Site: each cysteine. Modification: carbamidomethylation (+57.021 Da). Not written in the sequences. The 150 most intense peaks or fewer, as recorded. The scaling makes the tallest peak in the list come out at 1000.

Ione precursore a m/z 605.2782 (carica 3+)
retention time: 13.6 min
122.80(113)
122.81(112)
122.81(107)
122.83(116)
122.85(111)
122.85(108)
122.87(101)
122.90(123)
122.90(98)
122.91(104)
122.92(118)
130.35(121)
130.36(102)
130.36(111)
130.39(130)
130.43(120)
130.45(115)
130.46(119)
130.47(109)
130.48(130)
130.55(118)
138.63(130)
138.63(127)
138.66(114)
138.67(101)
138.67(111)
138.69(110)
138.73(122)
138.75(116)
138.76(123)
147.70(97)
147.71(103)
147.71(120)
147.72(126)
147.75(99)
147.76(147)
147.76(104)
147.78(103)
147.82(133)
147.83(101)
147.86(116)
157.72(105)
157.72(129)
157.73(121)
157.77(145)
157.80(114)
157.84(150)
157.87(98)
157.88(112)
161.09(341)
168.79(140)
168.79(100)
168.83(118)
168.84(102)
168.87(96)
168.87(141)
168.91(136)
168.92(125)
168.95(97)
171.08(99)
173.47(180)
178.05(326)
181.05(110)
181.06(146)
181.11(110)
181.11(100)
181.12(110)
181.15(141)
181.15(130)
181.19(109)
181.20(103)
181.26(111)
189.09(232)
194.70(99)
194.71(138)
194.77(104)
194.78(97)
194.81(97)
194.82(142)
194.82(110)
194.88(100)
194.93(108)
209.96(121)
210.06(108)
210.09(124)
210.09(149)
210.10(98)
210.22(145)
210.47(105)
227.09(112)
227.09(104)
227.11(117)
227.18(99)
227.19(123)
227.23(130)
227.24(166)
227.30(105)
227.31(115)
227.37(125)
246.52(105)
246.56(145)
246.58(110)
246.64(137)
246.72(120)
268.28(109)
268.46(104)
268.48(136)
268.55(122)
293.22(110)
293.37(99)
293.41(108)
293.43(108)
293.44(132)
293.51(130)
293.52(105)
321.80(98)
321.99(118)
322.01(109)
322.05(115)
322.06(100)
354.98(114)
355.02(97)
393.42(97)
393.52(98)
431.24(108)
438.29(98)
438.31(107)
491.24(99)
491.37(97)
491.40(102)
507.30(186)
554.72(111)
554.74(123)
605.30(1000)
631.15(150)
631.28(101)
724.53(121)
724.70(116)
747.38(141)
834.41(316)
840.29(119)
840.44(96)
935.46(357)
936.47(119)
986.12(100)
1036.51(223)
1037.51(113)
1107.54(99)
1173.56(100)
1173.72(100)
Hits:
- TSTDTSNATTSNTTHFK (85%)
- none of these (15%)
Precursor error: +0.1 ppm
Intensity explained: 11%
Bonds covered: 7 of 16
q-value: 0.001
Protein match: S-layer protein (KsCSTR_09970, A0A6G7GLF5)
Protein's organism: Kuenenia stuttgartiensis
Order not fixed by the main ion series: T1-S2, T3-N7, N12-T14, H15-K17
Annotation: a2 at 161.09 | b2-H2O at 171.08 | b2 at 189.09 | y3 at 431.24 | y6 at 747.38 | y7 at 834.41 | y8 at 935.46 | y8 isotope at 936.47 | y9 at 1036.51 | y9 isotope at 1037.51 | y10 at 1107.54

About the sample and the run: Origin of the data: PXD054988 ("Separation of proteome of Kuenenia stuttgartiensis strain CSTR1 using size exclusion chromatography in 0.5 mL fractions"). The sample material stems from Candidatus Kuenenia stuttgartensis. Recorded for this sample: run type: fraction series; strain: CSTR1; material: cell extract; extract: size exclusion fraction F4 (0.5 mL); fraction: F4. The protease used was trypsin. How were the spectra acquired? On Orbitrap Fusion, using HCD.